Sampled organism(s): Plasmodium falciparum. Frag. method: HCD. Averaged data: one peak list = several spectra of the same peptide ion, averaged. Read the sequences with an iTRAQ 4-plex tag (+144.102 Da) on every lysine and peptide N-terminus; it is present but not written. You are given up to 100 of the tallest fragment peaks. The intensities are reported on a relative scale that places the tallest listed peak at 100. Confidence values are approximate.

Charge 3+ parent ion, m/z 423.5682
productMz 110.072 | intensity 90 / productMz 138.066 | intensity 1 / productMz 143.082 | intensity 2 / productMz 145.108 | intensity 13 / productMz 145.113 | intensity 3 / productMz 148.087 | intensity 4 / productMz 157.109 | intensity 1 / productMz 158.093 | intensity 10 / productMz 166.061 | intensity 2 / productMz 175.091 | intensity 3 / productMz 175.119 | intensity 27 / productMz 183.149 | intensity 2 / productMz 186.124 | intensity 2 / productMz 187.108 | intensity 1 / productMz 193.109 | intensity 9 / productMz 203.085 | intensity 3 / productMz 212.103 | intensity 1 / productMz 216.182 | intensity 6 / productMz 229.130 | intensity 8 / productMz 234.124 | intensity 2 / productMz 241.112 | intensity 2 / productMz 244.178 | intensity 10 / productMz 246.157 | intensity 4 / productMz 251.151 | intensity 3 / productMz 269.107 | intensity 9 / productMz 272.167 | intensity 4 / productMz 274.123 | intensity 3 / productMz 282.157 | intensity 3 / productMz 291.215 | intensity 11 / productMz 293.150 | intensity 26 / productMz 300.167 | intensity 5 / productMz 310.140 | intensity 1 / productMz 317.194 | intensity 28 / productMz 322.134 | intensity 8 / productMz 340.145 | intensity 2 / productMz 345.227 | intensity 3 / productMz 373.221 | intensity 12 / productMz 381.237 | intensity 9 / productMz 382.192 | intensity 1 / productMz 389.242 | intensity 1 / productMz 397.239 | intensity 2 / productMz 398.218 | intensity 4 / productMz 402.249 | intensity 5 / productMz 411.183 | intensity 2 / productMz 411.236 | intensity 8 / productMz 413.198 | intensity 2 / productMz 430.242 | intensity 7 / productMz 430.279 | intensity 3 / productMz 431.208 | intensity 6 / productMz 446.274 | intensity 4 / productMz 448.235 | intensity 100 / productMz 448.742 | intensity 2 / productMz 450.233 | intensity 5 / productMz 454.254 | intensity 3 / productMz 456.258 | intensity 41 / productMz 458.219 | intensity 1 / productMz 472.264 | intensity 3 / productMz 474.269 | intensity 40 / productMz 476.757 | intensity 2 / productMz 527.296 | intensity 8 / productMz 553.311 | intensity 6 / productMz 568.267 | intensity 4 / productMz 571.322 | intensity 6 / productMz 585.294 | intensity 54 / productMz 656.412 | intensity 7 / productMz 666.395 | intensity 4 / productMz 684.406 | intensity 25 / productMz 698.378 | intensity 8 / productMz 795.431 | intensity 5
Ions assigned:
175.119,y1
246.157,y2
317.194,y3
448.235,y4
585.294,y5
293.150,y5 2+
698.378,y6
795.431,y7
398.218,y7 2+
448.742,y8 2+
244.178,b1
373.221,b2
474.269,b3
571.322,b4
684.406,b5
411.236,b6 2+
476.757,b7 2+
157.109,y1-H2O
158.093,y1-NH3
229.130,y2-NH3
300.167,y3-NH3
431.208,y4-NH3
568.267,y5-NH3
456.258,b3-H2O
553.311,b4-H2O
666.395,b5-H2O
216.182,a1
345.227,a2
446.274,a3
656.412,a5
143.082,AA internal
175.091,MA-CO internal
203.085,MA internal
241.112,HM-CO internal
251.151,LH internal
269.107,HM internal
274.123,MAA internal
340.145,HMA internal
382.192,LHM internal
411.183,HMAA internal
110.072,H immonium
145.108,intact tag
Putative peptide: VETPLHMAAR
Confidence in the match: confident
PTMs: only the fixed ones; Intensity explained: 85%; Cleavages seen: 9 of 9